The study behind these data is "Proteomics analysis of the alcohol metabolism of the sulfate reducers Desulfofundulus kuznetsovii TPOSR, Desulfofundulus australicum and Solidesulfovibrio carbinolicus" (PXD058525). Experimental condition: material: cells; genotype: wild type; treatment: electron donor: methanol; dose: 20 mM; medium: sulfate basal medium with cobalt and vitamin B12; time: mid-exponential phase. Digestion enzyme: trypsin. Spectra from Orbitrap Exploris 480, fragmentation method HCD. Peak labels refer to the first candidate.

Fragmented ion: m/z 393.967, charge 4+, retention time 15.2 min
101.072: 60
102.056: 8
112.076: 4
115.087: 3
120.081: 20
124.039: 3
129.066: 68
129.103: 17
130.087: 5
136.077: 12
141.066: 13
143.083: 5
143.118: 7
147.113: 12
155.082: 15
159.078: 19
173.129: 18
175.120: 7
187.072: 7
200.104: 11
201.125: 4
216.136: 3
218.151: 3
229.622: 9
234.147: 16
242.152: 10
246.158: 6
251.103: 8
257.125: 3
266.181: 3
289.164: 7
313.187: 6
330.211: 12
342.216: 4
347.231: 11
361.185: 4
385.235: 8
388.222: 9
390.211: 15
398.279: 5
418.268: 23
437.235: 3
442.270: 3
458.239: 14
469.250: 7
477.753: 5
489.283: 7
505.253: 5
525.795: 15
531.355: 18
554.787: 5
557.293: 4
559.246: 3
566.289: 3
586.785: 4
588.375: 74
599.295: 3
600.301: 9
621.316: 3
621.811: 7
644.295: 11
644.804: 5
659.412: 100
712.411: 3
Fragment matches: [(147.113, "y1"), (218.151, "y2"), (566.289, "y9++"), (458.239, "y11+++"), (201.125, "b2"), (442.270, "b4"), (621.811, "b10++"), (129.103, "y1-H2O"), (130.087, "y1-NH3"), (557.293, "y9-H2O++"), (621.316, "y10-H2O++"), (173.129, "a2"), (101.072, "Q immonium"), (102.056, "E immonium"), (136.077, "Y immonium")]
Assignment: TVLQENKYEHIAK (confidence 0.90)
Formula: C70H113N19O22
Calculated monoisotopic mass: 1571.8308 Da
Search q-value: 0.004
From protein: Phosphoenolpyruvate synthase (C3Y92_12885, A0A4P6HLI7)
Residues: 1095-1107
Precursor neutral mass: 1571.839 Da
Order not shown by the fragments: T1-V2, L3-Q4, E5-H10
Probably mixed in: GAAGLALSK [z=2] - b2 129.066, b3 200.104, y2 234.147, b4 257.125, y3 347.231, y4 418.268, y5 531.355, y6 588.375, y7 659.412